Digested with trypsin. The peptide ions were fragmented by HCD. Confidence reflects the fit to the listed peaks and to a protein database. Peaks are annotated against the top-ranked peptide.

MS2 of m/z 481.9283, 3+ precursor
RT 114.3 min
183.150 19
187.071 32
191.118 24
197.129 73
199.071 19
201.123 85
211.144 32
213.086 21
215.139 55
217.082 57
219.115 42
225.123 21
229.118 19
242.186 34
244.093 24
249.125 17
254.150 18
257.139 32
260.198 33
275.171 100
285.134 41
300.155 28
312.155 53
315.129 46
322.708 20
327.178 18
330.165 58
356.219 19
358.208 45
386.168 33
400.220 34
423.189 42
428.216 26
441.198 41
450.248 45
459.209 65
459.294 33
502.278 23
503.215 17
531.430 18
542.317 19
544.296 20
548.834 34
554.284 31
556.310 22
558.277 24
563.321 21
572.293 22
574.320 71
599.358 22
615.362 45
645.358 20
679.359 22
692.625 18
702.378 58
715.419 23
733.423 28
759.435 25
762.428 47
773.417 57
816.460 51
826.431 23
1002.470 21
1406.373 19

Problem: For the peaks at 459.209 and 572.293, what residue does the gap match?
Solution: The separation is 113.084, consistent with leucine or isoleucine (L/I) at residue mass 113.084.

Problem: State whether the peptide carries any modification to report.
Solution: No reportable modification.

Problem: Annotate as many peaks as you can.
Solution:
* 275.171 = y2
* 459.294 = y4
* 574.320 = y5
* 645.358 = y6
* 702.378 = y7
* 773.417 = y8
* 330.165 = b3
* 459.209 = b4
* 572.293 = b5
* 556.310 = y5-H2O
* 225.123 = b2-H2O
* 312.155 = b3-H2O
* 441.198 = b4-H2O
* 554.284 = b5-H2O
* 215.139 = a2
* 544.296 = a5
* 244.093 = internal GAD
* 300.155 = internal DAL
* 315.129 = internal AGAD

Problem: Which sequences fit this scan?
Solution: ELSEIVAGADALKQ - 99%